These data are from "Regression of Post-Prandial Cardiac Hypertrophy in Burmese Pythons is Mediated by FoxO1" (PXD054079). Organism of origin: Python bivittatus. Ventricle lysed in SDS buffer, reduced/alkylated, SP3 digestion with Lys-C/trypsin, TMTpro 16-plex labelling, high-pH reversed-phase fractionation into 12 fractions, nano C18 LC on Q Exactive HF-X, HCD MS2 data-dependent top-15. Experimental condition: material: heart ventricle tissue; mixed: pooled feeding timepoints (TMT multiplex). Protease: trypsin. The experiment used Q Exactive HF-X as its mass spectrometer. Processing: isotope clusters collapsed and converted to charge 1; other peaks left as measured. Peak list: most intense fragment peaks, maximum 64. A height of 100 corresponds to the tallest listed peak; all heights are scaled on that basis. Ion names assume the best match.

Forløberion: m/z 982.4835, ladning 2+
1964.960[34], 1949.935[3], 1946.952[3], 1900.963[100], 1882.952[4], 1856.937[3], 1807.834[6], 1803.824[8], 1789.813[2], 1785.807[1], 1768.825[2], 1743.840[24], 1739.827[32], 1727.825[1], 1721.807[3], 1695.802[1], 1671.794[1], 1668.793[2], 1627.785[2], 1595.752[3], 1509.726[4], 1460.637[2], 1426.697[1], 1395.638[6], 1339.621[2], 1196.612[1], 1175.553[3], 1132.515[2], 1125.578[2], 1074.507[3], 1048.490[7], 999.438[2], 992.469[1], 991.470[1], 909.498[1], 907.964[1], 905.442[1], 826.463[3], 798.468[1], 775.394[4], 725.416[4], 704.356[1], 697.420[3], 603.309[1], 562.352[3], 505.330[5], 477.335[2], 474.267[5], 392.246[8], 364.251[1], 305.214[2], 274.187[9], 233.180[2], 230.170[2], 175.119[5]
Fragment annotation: {"175.119": "y_1 +R", "274.187": "y_2 +V", "474.267": "y_4 +AE", "603.309": "y_5 +E", "704.356": "y_6 +T", "775.394": "y_7 +A", "991.470": "y_9 +SE", "392.246": "b_1 +[TMTpro]-S", "505.330": "b_2 +L", "562.352": "b_3 +G", "725.416": "b_4 +Y", "826.463": "b_5 +T", "1074.507": "y_10-CH4SO", "1175.553": "y_11-CH4SO", "1395.638": "y_13-CH4SO", "909.498": "b_6-CH4SO", "1125.578": "b_8-CH4SO", "1196.612": "b_9-CH4SO", "1426.697": "b_11-CH4SO", "364.251": "a_1", "477.335": "a_2", "697.420": "a_4", "798.468": "a_5", "305.214": "cleaved tag", "992.469": "y_9 M+1"}
Candidate: [TMTpro]-SLGYTM[Oxidation]SEATEAEVR
Estimated probability: 0.99
Precursor mass error: -0.2 ppm
Explained intensity: 23%
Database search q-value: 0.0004
Precursor neutral mass: 1962.952 Da
Order not fixed by the main ion series: S7-E8, A12-E13